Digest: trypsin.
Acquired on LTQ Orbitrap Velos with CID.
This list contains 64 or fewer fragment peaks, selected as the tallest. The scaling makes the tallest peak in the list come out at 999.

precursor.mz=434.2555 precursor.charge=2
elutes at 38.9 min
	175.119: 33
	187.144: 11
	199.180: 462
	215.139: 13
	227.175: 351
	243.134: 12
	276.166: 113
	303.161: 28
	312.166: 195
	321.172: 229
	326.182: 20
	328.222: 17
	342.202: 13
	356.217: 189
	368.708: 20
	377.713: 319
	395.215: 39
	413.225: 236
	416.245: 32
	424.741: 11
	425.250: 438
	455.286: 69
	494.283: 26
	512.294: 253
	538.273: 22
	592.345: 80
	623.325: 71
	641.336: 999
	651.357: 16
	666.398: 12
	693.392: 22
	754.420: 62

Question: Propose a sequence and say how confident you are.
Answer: ILEVHTR
Match probability: 99%
Close rivals: -

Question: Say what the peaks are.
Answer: 641.34 y5; 199.18 a2; 425.25 p-H2O^2+; 227.18 b2; 377.71 y6^2+; 512.29 y4; 413.23 y3; 321.17 y5^2+; 312.17 y5-H2O^2+; 356.22 b3; 276.17 y2; 592.35 b5; 623.33 y5-H2O; 455.29 b4; 754.42 y6; 395.22 y3-H2O; 175.12 y1; 494.28 y4-H2O; 693.39 b6; 368.71 y6-H2O^2+; 328.22 a3; 342.20 internal LEV; 215.14 internal LE-CO; 243.13 internal LE

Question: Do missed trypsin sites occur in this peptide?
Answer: Zero missed sites.